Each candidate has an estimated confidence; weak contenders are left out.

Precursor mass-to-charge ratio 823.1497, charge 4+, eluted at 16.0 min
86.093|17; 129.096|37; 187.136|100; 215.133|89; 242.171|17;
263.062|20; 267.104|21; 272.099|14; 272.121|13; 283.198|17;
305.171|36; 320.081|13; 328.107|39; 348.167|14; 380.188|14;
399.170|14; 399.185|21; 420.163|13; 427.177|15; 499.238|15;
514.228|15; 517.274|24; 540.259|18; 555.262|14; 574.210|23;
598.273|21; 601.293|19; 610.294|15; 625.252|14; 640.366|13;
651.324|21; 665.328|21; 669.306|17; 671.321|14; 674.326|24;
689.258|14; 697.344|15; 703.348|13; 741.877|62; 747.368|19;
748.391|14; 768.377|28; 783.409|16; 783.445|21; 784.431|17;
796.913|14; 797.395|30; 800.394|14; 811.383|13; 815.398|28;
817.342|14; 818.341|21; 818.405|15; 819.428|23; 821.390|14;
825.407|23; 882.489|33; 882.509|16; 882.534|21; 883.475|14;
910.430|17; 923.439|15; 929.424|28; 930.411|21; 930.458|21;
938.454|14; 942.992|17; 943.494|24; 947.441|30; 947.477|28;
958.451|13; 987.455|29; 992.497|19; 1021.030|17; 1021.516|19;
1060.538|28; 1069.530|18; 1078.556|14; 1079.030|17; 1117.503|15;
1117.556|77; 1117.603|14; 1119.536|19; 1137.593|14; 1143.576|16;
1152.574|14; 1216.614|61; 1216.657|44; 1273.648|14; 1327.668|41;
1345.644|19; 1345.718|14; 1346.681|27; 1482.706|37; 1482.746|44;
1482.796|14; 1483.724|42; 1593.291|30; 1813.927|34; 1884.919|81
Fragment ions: immonium L/I (86.093) | a(2) (187.136) | b(2) (215.133) | y(3) (305.171) | y(5)-H2O (499.238) | y(5) (517.274) | b(11)^2 (601.293) | b(7) (783.409) | b(8) (882.489) | y(8) (923.439) | b(21)^2 (1119.536) | y(16)-H2O (1813.927)
Candidate peptides: {"TLLKPDDVM[Oxidation]DGVASMIHEVGIEAM[Carbamidomethyl]FPDGTK": "30%", "TLLKPDDVMDGVASM[Oxidation]IHEVGIEAM[Carbamidomethyl]FPDGTK": "5%", "none of these": "65%"}
Same sequence; the site is what is uncertain.

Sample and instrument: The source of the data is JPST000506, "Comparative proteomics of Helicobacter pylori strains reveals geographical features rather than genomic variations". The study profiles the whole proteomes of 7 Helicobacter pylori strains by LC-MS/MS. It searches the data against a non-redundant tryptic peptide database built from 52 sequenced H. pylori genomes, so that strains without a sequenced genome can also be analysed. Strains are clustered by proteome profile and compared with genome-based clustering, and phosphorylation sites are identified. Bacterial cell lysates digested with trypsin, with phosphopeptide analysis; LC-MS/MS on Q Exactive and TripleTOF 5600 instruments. Conditions of this sample: organism: Helicobacter pylori. Cleaved with trypsin.